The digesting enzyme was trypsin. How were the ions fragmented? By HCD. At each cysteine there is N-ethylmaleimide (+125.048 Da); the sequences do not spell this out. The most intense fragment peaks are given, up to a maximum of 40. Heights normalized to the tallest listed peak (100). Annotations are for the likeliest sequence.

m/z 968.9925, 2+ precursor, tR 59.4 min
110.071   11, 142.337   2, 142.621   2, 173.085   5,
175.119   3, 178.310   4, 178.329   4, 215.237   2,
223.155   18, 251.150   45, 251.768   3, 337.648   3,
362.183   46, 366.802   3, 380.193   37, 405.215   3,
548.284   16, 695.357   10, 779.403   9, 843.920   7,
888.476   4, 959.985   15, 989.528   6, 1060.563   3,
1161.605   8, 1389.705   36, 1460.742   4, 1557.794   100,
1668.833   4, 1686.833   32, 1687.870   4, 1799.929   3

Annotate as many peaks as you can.
110.071 (immonium H); 175.119 (y1); 223.155 (a2); 251.150 (b2); 362.183 (b3-H2O); 380.193 (b3); 405.215 (y3); 548.284 (b5); 695.357 (y13++); 779.403 (y15++); 843.920 (y16++); 888.476 (y8); 959.985 (prec-H2O++); 989.528 (y9); 1060.563 (y10); 1161.605 (y11); 1389.705 (y13); 1460.742 (y14); 1557.794 (y15); 1668.833 (y16-H2O); 1686.833 (y16); 1799.929 (y17)

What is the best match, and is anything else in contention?
HLEPAPMTATGELALTER
Chance of being right: 99%

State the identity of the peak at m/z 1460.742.
The identity of the m/z 1460.742 peak is y14: the last 14 residues (APMTATGELALTER), charge 1+.

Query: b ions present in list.
b2, b3 and b5.

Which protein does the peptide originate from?
dynamin GTPase (FGENESH: predicted gene_9.12, A0A0K3CK64, Rhodotorula toruloides), residues 753 to 770 (other genes whose proteins hold it: 2).